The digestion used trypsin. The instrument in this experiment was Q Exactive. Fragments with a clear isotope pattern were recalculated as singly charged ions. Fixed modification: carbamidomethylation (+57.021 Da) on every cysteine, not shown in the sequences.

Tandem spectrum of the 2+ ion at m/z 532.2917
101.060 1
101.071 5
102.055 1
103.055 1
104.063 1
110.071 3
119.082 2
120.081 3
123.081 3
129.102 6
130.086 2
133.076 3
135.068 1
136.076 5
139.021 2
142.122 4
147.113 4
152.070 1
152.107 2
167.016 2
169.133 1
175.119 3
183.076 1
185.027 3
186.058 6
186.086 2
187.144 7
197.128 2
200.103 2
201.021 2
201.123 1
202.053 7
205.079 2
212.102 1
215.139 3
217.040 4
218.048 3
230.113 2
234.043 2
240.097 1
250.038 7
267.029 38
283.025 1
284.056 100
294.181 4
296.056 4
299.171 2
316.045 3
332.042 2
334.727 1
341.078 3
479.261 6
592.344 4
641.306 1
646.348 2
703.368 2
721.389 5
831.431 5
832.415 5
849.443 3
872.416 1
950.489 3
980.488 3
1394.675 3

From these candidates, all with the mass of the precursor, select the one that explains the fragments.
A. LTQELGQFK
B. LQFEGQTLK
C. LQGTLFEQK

Option: A; peptide: LTQELGQFK. Matching b and y ions: 8 for A, 2 for B and 3 for C.

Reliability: 0.99
Assignments:
m/z 101.071: immonium Q
m/z 102.055: immonium E
m/z 120.081: immonium F
m/z 129.102: y1-H2O
m/z 130.086: y1-NH3
m/z 147.113: y1
m/z 187.144: a2
m/z 197.128: b2-H2O
m/z 215.139: b2
m/z 294.181: y2
m/z 479.261: y4
m/z 592.344: y5
m/z 721.389: y6
m/z 831.431: y7-H2O
m/z 832.415: y7-NH3
m/z 849.443: y7
m/z 950.489: y8